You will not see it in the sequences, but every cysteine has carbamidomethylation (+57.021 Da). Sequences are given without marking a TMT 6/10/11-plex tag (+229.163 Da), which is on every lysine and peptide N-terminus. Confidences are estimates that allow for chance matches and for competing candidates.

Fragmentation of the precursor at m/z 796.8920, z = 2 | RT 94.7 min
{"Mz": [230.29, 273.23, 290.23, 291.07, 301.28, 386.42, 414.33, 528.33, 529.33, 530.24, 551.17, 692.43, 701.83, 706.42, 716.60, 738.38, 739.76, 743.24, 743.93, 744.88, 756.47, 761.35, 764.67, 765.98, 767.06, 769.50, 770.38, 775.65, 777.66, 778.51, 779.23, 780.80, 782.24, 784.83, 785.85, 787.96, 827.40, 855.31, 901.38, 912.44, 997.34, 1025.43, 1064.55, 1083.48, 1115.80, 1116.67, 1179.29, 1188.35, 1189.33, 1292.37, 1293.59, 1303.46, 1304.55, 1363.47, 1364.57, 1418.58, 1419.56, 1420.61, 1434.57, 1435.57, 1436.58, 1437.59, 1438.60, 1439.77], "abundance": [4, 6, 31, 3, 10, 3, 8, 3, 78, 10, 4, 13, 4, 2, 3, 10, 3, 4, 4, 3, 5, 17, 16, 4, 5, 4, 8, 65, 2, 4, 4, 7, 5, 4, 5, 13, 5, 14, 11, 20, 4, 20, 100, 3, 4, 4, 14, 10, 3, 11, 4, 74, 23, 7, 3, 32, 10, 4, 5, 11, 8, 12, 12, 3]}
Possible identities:
#1 ALDYYGLYDDR 99%
Modifications: only the fixed ones; Share of listed intensity explained: 65%; Bonds covered: 10 of 10; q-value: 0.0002; Species: Homo sapiens; Order not shown by the fragments: none
Fragment annotation: y2 (290.23), y6 (738.38), y7 (901.38), y8 (1064.55), y9 (1179.29), y10 (1292.37), b1 (301.28), b2 (414.33), b3 (529.33), b4 (692.43), b5 (855.31), b6 (912.44), b7 (1025.43), b8 (1188.35), b9 (1303.46), b10 (1418.58), y4-17 (551.17), a2 (386.42), a5 (827.40), parent-18^2+ (787.96), b3 isotope (530.24), b8 isotope (1189.33), b9 isotope (1304.55), b10 isotope (1419.56)

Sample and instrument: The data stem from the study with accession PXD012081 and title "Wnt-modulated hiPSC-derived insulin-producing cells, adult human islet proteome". Species: Homo sapiens. Experimental condition: run type: fraction series; material: hiPSC-derived pancreatic endocrine cells and adult pancreatic islets (mixed in TMT pool); extract: basic pH reversed-phase peptide fraction. The proteins had been digested by trypsin. Fragmentation: CID; instrument: Orbitrap Fusion. The fragment scans are low resolution (about ±0.5 m/z).